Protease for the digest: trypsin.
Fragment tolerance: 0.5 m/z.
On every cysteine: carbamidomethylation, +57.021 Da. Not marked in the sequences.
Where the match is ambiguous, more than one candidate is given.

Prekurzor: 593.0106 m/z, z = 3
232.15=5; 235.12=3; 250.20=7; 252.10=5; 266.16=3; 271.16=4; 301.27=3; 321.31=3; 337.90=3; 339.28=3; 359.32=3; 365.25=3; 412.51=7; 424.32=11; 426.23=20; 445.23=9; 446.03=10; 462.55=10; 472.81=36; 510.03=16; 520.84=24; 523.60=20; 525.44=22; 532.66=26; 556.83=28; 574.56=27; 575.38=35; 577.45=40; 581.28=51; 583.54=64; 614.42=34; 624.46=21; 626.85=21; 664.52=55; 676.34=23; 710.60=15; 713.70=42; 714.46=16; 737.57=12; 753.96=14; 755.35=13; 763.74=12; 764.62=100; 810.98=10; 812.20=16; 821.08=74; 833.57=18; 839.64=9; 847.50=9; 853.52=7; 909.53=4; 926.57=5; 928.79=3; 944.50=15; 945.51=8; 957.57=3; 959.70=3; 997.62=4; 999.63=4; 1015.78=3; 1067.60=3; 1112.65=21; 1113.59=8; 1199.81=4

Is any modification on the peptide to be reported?
Yes, it carries a heavy SILAC label on K1 and a heavy SILAC label on K17.

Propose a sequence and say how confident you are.
K(+8.01)ITVGASPAPHAEILEK(+8.01)
Est. probability: 99%

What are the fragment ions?
710.60 [y6] | 847.50 [y7] | 944.50 [y8] | 472.81 [y8^2+] | 1015.78 [y9] | 339.28 [y9^3+] | 1112.65 [y10] | 556.83 [y10^2+] | 1199.81 [y11] | 664.52 [y13^2+] | 713.70 [y14^2+] | 764.62 [y15^2+] | 821.08 [y16^2+] | 250.20 [b2] | 833.57 [b9] | 1067.60 [b11] | 266.16 [y2-H2O] | 926.57 [y8-H2O] | 997.62 [y9-H2O] | 626.85 [y12-H2O^2+] | 232.15 [b2-H2O] | 525.44 [b11-H2O^2+] | 424.32 [y7^2+ or y12^3+] | 510.03 [y15^3+ or y4] | 812.20 [b16^2+ or y16-H2O^2+] | 945.51 [y8 13C] | 1113.59 [y10 13C]

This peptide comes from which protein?
Lipoprotein (NWMN_0782, A0A0H3K6X5), residues 32 to 48.

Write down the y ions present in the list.
y6, y7, y8, y9, y10, y11, y13, y14, y15 and y16.

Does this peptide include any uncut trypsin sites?
No site was missed.

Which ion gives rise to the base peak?
The peak at m/z 764.62 is the ion y15^2+, which here means the last 15 residues (TVGASPAPHAEILEK), charge 2+.